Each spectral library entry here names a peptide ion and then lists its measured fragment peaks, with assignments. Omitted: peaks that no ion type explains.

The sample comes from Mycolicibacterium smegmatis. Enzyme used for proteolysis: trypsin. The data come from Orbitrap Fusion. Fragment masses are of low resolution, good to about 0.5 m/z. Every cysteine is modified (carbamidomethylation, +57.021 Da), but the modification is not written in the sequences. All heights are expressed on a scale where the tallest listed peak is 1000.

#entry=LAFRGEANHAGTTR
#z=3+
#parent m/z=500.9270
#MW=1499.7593
120.18 33 imm F
157.05 82 y1-H2O or a2
175.12 221 y1
185.15 84 b2
259.12 56 y2-NH3
321.71 229 y6++
416.22 101 y4-H2O
434.28 998 y4
435.24 130 y4 13C
505.30 1000 y5
506.24 268 y5 13C
642.35 115 y6
659.12 152 y12++
674.48 156 b6
675.48 78 b6 13C
694.71 166 y13++
745.40 112 b7
859.49 874 b8
860.51 503 b8 13C
979.51 36 b9-NH3
980.52 12 b9-NH3 13C
996.63 37 b9
997.59 11 b9 13C
Assignment confidence: very strong, 99%